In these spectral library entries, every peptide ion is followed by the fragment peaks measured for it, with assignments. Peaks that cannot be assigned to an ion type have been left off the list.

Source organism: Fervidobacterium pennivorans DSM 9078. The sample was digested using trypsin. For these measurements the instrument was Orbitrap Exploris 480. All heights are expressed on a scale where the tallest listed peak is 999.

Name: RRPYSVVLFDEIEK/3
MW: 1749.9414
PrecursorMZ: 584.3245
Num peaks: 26
120.08 265 immonium F
129.10 486 y1-H2O
130.09 293 y1-NH3
136.08 98 immonium Y
147.11 442 y1
185.16 439 VL-CO internal
213.16 360 VL internal
258.14 282 y2-H2O
276.16 184 y2
380.22 45 b6++
389.24 55 y3
429.75 91 b7++
486.30 142 b8++
518.28 71 y4
559.83 89 b9++
578.32 51 precursor-H2O+++
578.65 61 precursor-H2O+++ iso1
617.34 853 b10++
681.86 999 b11++
738.41 146 b12++
742.40 58 b6-NH3
780.37 58 y6
788.93 82 y13-H2O++
802.92 191 b13++
841.47 59 b7-NH3
893.46 57 y7
Conf.: 0.90